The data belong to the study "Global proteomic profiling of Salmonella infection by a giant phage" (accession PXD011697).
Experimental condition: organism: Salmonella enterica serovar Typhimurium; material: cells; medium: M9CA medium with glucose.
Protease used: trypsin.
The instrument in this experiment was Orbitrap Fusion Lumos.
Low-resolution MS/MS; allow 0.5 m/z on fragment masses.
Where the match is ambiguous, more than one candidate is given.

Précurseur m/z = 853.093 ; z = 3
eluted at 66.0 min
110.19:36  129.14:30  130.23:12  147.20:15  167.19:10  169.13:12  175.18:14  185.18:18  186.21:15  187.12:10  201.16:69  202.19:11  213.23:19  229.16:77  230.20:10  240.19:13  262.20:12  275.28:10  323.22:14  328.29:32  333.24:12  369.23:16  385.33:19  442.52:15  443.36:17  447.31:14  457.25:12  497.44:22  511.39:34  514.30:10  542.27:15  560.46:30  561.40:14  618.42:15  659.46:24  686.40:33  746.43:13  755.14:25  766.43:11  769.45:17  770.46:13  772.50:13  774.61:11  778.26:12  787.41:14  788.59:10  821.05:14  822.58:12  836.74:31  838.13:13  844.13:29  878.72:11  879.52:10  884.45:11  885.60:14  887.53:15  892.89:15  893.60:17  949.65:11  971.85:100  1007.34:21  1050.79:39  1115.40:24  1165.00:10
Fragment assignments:
110.19 imm(H)
129.14 y1-H2O
147.20 y1
167.19 y3++
262.20 y2
333.24 y3
443.36 b7++ or y8++
447.31 y4
542.27 y5-H2O
560.46 y5
659.46 y6
746.43 b13-H2O++
772.50 y7
836.74 b14++ or y15++
884.45 b15-H2O++
885.60 y8 or y16++
893.60 b15++
Possible peptides:
  HK[Carboxymethyl]AEYTPHVDTGDYIIVLNADK (0.60)
  something else (0.40)
Precursor neutral mass: 2556.257 Da